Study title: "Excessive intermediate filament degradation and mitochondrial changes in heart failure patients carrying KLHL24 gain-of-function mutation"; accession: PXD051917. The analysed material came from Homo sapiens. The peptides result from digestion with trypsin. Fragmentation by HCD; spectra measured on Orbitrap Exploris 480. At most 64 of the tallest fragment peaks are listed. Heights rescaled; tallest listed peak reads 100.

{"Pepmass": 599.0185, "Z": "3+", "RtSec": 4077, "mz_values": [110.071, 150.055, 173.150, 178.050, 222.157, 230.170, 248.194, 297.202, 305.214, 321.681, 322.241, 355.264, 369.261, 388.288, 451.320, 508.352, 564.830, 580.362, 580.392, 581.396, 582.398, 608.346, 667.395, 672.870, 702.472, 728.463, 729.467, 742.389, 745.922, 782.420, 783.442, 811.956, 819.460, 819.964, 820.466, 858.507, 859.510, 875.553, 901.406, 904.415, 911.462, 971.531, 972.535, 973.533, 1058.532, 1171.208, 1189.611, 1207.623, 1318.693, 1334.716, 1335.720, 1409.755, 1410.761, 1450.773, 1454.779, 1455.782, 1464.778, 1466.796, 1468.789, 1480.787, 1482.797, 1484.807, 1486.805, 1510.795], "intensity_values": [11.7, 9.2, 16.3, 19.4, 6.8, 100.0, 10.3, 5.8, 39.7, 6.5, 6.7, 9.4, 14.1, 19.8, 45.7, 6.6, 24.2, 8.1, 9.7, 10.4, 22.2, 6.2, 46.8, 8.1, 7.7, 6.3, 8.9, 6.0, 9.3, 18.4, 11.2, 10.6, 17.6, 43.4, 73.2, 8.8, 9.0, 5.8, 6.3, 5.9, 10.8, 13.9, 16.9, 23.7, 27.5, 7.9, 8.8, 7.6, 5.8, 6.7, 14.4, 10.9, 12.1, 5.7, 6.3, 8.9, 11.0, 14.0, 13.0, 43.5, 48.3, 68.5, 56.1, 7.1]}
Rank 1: (+304.21)-K(+304.21)FEDSEK(+304.21), 0.99
Mods: a TMTpro tag on the N-terminus, a TMTpro tag on K1 and a TMTpro tag on K7 | Theoretical neutral mass: 1794.0345 Da | Matched intensity: 21% | Bond coverage: 6 of 6 | From protein: Signal recognition particle receptor subunit alpha (SRPRA, P08240) | Organism: Homo sapiens
Peak annotations:
305.214 → cleaved tag
369.261 → b1++
451.320 → y1+
564.830 → b4++
580.362 → y2+
608.346 → b5++
667.395 → y3+
672.870 → b6++
782.420 → y4+
911.462 → y5+
1058.532 → y6+